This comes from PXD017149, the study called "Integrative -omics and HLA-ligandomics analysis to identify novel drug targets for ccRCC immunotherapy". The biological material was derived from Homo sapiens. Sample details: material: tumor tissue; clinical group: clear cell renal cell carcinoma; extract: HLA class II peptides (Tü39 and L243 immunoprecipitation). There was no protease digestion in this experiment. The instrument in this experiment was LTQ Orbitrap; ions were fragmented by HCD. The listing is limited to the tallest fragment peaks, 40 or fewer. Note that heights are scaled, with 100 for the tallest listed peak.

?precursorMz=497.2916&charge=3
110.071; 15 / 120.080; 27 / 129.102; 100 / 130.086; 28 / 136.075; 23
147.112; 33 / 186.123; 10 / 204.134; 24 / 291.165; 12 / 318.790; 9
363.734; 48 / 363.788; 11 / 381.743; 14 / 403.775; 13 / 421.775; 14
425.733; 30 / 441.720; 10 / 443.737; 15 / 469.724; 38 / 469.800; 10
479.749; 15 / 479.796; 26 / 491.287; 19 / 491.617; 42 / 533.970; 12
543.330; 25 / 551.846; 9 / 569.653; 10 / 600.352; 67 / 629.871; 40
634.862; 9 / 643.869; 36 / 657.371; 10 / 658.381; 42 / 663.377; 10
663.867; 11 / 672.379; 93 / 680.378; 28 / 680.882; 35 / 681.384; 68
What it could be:
* IGRLVTRAAFNSGK (prob. 0.90)
Modifications: none
Calculated mass: 1488.8525 Da
Precursor mass error: +0.3 ppm
Intensity explained: 60%
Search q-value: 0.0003
Protein match: Glyceraldehyde-3-phosphate dehydrogenase (GAPDH, P04406)
Protein's organism: Homo sapiens
Order not fixed by the main ion series: I1-T6, R7-A9
What each peak is: {"imm. F": 120.080, "y1-H2O": 129.102, "y1-NH3": 130.086, "y1": 147.112, "y2-H2O": 186.123, "y2": 204.134, "y3": 291.165, "y8++": 425.733, "b9++": 469.800, "prec-H2O+++": 491.287, "prec-NH3+++": 491.617, "b10++": 543.330, "b11++": 600.352, "b12-H2O++": 634.862, "b12++": 643.869, "b13-H2O++": 663.377, "b13-NH3++": 663.867, "b13++": 672.379, "y13-NH3++": 680.378, "y13-NH3++ M+1": 680.882}